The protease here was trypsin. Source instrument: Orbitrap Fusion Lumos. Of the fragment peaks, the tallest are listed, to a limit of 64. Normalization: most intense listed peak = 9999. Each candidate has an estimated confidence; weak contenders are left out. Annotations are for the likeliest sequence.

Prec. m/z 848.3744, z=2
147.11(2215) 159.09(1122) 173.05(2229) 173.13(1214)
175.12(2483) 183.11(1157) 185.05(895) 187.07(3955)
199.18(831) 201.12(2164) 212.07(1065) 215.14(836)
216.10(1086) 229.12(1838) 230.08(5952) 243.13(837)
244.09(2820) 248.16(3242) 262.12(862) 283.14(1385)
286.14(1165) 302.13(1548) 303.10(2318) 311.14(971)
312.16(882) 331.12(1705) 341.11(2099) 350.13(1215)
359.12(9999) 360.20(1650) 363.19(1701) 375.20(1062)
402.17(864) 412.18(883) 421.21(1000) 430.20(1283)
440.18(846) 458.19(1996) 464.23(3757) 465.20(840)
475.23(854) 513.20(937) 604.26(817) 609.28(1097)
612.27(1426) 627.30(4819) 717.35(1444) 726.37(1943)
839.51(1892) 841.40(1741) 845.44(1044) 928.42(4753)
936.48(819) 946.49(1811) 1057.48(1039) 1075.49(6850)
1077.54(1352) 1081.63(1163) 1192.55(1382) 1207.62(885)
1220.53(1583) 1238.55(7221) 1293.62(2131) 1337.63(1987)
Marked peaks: y1 +K 147.11, y2 +T 248.16, y3 +D 363.19, y4 +T 464.23, y5 +Y 627.30, y6 +V 726.37, y7 +D 841.40, y8 +S 928.42, y9 +F 1075.49, y10 +Y 1238.55, y11 +V 1337.63, b2 +DG 173.05, b3 +G 230.08, b4 +E 359.12, b5 +V 458.19, y5-H2O 609.28, y9-H2O 1057.48, b3-H2O 212.07, b4-H2O 341.11, b5-H2O 440.18, a4 331.12, internal GE 187.07, internal EV-CO 201.12, internal EV 229.12, internal GGE 244.09, internal YF-CO 283.14, internal GEV 286.14, internal SDV 302.13, internal YF 311.14, internal FSD 350.13, internal SDVY 465.20, internal YFSD 513.20
Candidates, best first:
1) DGGEVYFSDVYTDTK (99%)
Molecular formula: C75H106N16O29; Error: +1.8 ppm; Intensity explained: 69%; Bonds covered: 13 of 14